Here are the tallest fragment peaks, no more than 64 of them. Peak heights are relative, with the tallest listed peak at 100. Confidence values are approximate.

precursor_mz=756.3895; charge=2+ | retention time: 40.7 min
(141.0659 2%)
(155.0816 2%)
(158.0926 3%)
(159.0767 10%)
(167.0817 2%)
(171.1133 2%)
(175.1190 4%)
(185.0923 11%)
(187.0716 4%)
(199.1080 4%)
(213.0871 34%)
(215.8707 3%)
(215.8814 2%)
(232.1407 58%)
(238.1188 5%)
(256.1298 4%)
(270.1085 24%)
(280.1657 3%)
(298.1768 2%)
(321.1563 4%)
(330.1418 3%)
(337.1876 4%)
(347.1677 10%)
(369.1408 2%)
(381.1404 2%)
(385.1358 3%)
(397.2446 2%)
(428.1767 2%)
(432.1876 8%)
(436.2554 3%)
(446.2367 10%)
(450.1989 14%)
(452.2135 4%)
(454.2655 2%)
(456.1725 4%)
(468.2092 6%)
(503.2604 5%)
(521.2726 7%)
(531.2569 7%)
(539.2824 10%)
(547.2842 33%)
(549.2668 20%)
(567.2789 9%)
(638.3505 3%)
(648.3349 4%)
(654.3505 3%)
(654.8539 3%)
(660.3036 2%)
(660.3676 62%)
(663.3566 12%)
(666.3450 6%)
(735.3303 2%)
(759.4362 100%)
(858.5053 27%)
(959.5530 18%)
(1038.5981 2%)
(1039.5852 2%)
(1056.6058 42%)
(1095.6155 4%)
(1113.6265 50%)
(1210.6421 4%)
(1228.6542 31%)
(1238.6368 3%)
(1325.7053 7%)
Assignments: y1+ +R 175.1190, y2+ +G 232.1407, y3+ +D 347.1677, y4+ +V 446.2367, y5+ +T 547.2842, y6+ +L 660.3676, y7+ +V 759.4362, y8+ +V 858.5053, y9+ +T 959.5530, y10+ +P 1056.6058, y11+ +G 1113.6265, y12+ +D 1228.6542, y13+ +P 1325.7053, y13++ 663.3566, b2+ +DA 187.0716, b5+ +PDG 456.1725, y1-NH3+ 158.0926, y3-NH3+ 330.1418, y10-H2O+ 1038.5981, y10-NH3+ 1039.5852, y11-H2O+ 1095.6155, y12-H2O+ 1210.6421, y13-H2O++ 654.3505, b4-H2O+ 381.1404, b8-H2O+ 735.3303, a2+ 159.0767, a3+ 256.1298, a5+ 428.1767, internal GP 155.0816, internal PT-CO 171.1133, internal PD-CO 185.0923, internal PT 199.1080, internal PD 213.0871, internal PDG 270.1085, internal PTV-H2O 280.1657, internal PTV 298.1768, internal PTVV 397.2446, internal PDGPT 468.2092, internal PDGPTV 567.2789, y13-H2O++ isotope 654.8539
Plausible peptides:
1. DAPDGPTVVLTVDGR (prob. 0.99)
PTMs: none | Mass error: +1.1 ppm | Bond coverage: 13 of 14 | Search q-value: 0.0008 | Protein: Coagulation factor XII (F12, Q80YC5) | Protein's organism: Mus musculus

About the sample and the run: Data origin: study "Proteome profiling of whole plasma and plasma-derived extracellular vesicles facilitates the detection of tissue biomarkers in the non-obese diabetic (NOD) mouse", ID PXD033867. Organism(s): Mus musculus. Experimental condition: strain: NOD; fraction: HiRIEF fraction 01. Peptides were produced with trypsin as the protease. Fragmentation was carried out by HCD, with Q Exactive HF as the instrument.